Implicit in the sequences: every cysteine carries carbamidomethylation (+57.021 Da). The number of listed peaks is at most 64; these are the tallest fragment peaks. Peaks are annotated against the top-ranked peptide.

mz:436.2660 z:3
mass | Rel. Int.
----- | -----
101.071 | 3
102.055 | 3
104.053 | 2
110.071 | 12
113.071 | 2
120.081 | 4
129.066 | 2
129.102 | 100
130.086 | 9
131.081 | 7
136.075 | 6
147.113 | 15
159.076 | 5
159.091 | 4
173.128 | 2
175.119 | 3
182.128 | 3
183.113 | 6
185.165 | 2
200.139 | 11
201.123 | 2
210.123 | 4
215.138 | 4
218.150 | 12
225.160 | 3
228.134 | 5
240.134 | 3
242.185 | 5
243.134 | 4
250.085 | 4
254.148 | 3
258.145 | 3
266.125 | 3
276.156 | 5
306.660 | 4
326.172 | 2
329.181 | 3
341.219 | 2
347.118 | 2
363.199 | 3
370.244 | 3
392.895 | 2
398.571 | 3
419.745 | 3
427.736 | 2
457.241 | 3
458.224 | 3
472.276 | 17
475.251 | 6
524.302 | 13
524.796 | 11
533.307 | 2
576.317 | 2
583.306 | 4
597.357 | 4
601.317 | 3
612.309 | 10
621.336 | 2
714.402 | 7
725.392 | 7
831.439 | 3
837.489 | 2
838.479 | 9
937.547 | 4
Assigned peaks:
ion	m/z
y1	147.113
y2	218.150
y4	475.251
y5	612.309
y5^2+	306.660
y6	725.392
y6^2+	363.199
y7	838.479
y7^2+	419.745
y8	937.547
y9^2+	533.307
y10^2+	597.357
y10^3+	398.571
b2	242.185
b3	370.244
y1-H2O	129.102
y1-NH3	130.086
y2-H2O	200.139
y2-NH3	201.123
y3-H2O	329.181
y4-H2O	457.241
y4-NH3	458.224
y9-NH3^2+	524.796
b2-NH3	225.160
int. QVL	341.219
Imm-Q	101.071
Imm-H	110.071
Match: LKQVLLHQQ[+0.9840]AK
Posterior probability: 70%
Close rivals: LKQVLLHQ[+0.9840]QAK [30%]
The doubt is over which residue is modified.
Organism: Homo sapiens

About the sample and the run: Organism(s): Homo sapiens. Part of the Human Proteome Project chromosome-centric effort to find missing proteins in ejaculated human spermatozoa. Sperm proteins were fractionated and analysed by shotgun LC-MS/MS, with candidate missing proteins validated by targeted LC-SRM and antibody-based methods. Experimental condition: material: ejaculated spermatozoa. Proteolysis: trypsin. The fragments were produced by HCD.